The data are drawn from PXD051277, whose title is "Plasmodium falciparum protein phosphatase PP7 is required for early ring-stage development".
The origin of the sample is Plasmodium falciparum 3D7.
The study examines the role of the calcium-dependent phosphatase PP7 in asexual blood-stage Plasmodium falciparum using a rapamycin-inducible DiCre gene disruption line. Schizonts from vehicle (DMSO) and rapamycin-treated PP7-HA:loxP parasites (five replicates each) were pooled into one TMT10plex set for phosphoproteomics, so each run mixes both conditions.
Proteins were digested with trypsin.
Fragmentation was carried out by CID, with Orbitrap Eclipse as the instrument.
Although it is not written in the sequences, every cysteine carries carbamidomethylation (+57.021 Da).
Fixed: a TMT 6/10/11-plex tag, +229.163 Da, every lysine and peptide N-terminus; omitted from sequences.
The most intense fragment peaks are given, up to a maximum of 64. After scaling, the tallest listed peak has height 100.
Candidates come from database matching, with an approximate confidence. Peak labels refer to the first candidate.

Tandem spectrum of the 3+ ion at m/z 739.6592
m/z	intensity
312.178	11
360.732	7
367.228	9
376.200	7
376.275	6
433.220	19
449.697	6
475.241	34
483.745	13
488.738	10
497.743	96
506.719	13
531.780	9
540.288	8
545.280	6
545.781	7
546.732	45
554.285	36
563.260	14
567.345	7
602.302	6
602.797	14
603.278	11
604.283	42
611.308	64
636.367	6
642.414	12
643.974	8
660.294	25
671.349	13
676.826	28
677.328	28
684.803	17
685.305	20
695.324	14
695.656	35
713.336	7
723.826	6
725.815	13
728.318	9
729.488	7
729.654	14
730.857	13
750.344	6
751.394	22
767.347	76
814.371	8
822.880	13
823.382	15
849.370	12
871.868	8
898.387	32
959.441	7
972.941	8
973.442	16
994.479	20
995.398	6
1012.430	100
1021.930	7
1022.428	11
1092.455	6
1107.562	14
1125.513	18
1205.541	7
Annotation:
312.178 → y2
475.241 → y3
604.283 → y4
767.347 → y5
898.387 → y6
449.697 → y6++
1012.430 → y7
506.719 → y7++
1125.513 → y8
563.260 → y8++
684.803 → y10++
367.228 → b1
567.345 → b3
849.370 → b5
1092.455 → b7
546.732 → b7++
1205.541 → b8
603.278 → b8++
660.294 → b9++
725.815 → b10++
871.868 → b12++
1021.930 → b14++
995.398 → y7-NH3
636.367 → b4-H3PO4
751.394 → b5-H3PO4
376.200 → b5-H3PO4++
433.220 → b6-H3PO4++
994.479 → b7-H3PO4
497.743 → b7-H3PO4++
1107.562 → b8-H3PO4
554.285 → b8-H3PO4++
611.308 → b9-H3PO4++
676.826 → b10-H3PO4++
822.880 → b12-H3PO4++
972.941 → b14-H3PO4++
677.328 → b10-H3PO4++ isotope
685.305 → y10++ isotope
823.382 → b12-H3PO4++ isotope
973.442 → b14-H3PO4++ isotope
1022.428 → b14++ isotope
Best hit: HSLS(ph)DNEINMYEYHR (confidence 0.70); alternatively HS(ph)LSDNEINMYEYHR (confidence 0.25)
Localization is not certain.
Protein: Pantothenate kinase 2, putative (PF3D7_1437400, Q8IL92) | Protein's organism: Plasmodium falciparum